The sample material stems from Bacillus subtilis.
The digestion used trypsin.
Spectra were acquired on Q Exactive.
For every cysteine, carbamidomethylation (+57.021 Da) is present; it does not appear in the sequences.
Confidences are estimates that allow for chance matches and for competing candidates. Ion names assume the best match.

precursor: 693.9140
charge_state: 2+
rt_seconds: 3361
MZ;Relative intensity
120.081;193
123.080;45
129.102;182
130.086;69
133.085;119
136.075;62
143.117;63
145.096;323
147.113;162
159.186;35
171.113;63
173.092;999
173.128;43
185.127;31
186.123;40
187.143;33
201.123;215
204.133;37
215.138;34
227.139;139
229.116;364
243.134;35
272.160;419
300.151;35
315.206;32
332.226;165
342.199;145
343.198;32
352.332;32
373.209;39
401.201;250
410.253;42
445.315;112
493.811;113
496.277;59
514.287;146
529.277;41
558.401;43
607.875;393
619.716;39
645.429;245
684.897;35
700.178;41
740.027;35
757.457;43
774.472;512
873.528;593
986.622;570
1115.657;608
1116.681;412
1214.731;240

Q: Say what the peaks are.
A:
y(1)-H2O 129.102
y(1)-NH3 130.086
int AV-CO 143.117
a(2) 145.096
y(1) 147.113
int AV 171.113
b(2) 173.092
int SL-CO 173.128
int GK 186.123
int SL 201.123
int EL-CO 215.138
int VE 229.116
int EL 243.134
b(3) 272.160
y(3)-NH3 315.206
y(3) 332.226
a(4) 373.209
b(4) 401.201
y(4) 445.315
y(9)^2+ 493.811
b(5)-H2O 496.277
b(5) 514.287
y(5) 558.401
y(11)^2+ 607.875
y(6) 645.429
p-H2O^2+ 684.897
y(7)-NH3 757.457
y(7) 774.472
y(8) 873.528
y(9) 986.622
y(10) 1115.657
y(11) 1214.731

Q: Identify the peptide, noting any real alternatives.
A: TAVELVESLLGKK
Confidence: 0.99

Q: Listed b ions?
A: b2, b3, b4 and b5.

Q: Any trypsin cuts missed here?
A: 1 missed: after K12.

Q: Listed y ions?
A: y1, y3, y4, y5, y6, y7, y8, y9, y10 and y11.